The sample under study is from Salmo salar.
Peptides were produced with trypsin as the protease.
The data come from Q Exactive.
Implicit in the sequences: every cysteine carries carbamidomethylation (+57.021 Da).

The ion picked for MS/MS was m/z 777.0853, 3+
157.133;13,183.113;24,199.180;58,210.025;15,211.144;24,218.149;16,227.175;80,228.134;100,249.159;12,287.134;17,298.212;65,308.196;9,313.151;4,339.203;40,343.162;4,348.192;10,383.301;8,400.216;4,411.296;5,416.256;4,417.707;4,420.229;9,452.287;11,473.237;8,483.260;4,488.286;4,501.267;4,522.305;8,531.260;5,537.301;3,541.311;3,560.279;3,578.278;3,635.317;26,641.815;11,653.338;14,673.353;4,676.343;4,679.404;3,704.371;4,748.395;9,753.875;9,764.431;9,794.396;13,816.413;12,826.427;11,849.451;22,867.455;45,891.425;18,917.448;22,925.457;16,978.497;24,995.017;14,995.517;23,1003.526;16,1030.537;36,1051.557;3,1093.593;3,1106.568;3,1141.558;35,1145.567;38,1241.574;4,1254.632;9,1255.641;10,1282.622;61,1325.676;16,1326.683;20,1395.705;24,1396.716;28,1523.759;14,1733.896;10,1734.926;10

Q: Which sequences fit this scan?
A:
  LNLGPTPIQIHDLTYMFLSR 0.99

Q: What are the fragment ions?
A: 228.134 = b2, 339.203 = internal-PIQ, 348.192 = internal-FLS, 452.287 = internal-PIQI, 522.305 = y4, 537.301 = internal-PTPIQ, 641.815 = y10++, 653.338 = y5, 704.371 = internal-PIQIHD, 753.875 = y12-NH3++, 816.413 = y6, 867.455 = y14++, 917.448 = y7, 995.017 = y17++, 995.517 = y17++ 13C, 1030.537 = y8, 1051.557 = y18++, 1145.567 = y9, 1282.622 = y10, 1395.705 = y11, 1396.716 = y11 13C, 1523.759 = y12, 1733.896 = y14